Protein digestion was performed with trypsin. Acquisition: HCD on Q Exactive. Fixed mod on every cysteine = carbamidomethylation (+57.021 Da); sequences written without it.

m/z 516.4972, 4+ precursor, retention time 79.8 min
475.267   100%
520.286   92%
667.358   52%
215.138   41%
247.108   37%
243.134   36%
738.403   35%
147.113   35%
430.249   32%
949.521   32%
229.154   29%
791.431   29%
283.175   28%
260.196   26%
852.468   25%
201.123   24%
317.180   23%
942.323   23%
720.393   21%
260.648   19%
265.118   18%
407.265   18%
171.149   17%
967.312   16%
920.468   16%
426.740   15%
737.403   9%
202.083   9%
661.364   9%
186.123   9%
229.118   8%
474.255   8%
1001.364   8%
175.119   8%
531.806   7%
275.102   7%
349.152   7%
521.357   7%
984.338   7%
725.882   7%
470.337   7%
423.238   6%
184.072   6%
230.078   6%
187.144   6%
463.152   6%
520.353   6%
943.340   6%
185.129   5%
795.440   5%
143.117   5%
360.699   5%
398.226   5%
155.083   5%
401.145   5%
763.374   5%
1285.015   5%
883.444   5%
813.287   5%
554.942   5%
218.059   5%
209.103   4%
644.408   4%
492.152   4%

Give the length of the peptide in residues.
The peptide has 18 residues.

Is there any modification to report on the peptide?
No modifications to list.

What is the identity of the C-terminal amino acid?
R, that is, arginine.

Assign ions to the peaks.
175.119 = y1, 423.238 = y3, 520.286 = y4, 260.648 = y4^2, 667.358 = y5, 795.440 = y6, 398.226 = y6^2, 852.468 = y7, 426.740 = y7^2, 949.521 = y8, 475.267 = y8^2, 317.180 = y8^3, 531.806 = y9^2, 230.078 = b2, 1001.364 = b9, 984.338 = b9-NH3, 202.083 = a2, 283.175 = int PGK, 463.152 = int MSDE

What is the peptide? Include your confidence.
NDTAHMSDELPGKFPFTR (prob. 0.99)

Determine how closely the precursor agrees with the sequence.
Since the calculated m/z is 516.4967, the error works out to +0.9 ppm.